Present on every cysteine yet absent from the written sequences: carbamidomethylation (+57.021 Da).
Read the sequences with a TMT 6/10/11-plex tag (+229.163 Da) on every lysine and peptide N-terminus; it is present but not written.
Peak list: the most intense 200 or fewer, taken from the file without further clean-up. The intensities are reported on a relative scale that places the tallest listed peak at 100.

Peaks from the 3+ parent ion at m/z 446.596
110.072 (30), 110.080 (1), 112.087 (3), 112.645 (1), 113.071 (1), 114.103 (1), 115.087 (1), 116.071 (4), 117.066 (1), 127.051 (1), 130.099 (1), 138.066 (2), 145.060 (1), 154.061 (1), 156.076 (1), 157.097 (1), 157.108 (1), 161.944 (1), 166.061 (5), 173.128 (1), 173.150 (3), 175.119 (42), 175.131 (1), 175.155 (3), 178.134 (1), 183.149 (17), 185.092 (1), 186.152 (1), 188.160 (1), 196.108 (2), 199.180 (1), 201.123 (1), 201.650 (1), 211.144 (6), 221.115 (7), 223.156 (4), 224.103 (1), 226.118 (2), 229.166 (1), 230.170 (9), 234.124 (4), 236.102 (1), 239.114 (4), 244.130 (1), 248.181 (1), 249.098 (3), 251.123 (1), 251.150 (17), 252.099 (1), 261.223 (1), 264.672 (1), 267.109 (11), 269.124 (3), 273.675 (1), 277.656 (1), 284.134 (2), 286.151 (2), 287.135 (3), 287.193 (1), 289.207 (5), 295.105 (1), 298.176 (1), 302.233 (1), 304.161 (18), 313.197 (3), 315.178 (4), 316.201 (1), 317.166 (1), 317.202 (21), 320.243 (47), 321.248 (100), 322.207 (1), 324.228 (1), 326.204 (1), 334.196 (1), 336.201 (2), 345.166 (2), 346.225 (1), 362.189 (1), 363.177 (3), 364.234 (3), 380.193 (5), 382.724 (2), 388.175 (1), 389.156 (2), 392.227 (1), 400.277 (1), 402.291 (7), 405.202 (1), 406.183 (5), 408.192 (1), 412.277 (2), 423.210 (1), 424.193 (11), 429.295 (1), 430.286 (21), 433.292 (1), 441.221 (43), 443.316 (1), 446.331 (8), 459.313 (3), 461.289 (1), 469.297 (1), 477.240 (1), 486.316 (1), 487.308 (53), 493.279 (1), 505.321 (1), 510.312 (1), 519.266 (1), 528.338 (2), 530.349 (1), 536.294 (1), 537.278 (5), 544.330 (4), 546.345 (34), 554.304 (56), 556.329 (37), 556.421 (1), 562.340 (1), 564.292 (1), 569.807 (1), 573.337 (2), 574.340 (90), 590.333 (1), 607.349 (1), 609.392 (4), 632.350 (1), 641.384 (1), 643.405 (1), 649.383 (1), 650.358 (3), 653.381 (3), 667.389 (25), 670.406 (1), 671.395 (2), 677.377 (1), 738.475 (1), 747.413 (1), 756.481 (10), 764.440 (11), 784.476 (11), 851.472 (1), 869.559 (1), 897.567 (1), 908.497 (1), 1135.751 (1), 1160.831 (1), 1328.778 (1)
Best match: SLGSPLLHER 99%
Modified residues: only the fixed ones
Calculated monoisotopic mass: 1336.7666 Da
Order taken from the database: none
Fragment matches: 110.072 Imm-H, 112.087 Imm-R-NH3, 117.066 int(GS-CO), 127.051 int(GS-H2O), 145.060 int(GS), 157.097 int(SP-CO), 157.108 y1-H2O, 175.119 y1, 183.149 int(PL-CO), 185.092 int(SP), 211.144 int(PL), 221.115 y3++, 223.156 int(LH-CO), 230.170 intact tag, 239.114 int(HE-CO), 249.098 int(HE-H2O), 251.150 int(LH), 267.109 int(HE), 277.656 y4++, 286.151 y2-H2O, 287.135 y2-NH3, 289.207 a1, 298.176 int(SPL), 304.161 y2, 317.202 b1, 324.228 int(PLL), 334.196 y5++, 364.234 int(LLH), 380.193 int(LHE), 382.724 y6++, 402.291 a2, 412.277 b2-H2O, 423.210 y3-H2O, 424.193 y3-NH3, 430.286 b2, 441.221 y3, 459.313 a3, 461.289 int(PLLH), 469.297 b3-H2O, 487.308 b3, 493.279 int(LLHE), 536.294 y4-H2O, 537.278 y4-NH3, 546.345 a4, 554.304 y4, 556.329 b4-H2O, 574.340 b4, 590.333 int(PLLHE), 649.383 y5-H2O, 650.358 y5-NH3, 653.381 b5-H2O, 667.389 y5, 671.395 b5, 747.413 y6-NH3, 756.481 a6, 764.440 y6, 784.476 b6, 851.472 y7, 897.567 b7, 908.497 y8

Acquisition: The analysed material came from Homo sapiens. Peptides were generated by digestion with trypsin.